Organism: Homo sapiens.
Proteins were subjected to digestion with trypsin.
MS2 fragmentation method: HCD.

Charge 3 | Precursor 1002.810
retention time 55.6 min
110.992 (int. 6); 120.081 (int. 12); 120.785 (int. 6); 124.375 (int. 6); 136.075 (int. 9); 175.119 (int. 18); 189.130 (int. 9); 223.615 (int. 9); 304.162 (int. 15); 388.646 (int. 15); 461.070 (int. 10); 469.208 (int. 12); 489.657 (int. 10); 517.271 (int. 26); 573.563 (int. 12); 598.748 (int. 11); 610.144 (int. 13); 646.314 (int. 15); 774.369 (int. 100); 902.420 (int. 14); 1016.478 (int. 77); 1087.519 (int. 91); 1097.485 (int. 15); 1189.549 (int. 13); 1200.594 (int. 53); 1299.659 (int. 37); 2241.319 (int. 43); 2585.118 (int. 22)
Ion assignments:
mz,ion
175.119,y1
304.162,y2
517.271,y4
646.314,y5
774.369,y7
902.420,y8
1016.478,y9
1087.519,y10
1200.594,y11
1299.659,y12
469.208,b4
120.081,immonium F
136.075,immonium Y
Peptide: SYFAFLQ[+0.9840]TVTGSGMSEVIANQGAENVER
Estimated probability: 60%
Competing matches: SYFAFLQTVTGSGMSEVIANQGAENVER selected as M+1 - 30%
The extra dalton could be deamidation or an isotope peak.
Protein match: Exportin-T (XPOT, O43592); Position in protein: 797-824; Protein's organism: Homo sapiens; Neutral mass: 3005.408 Da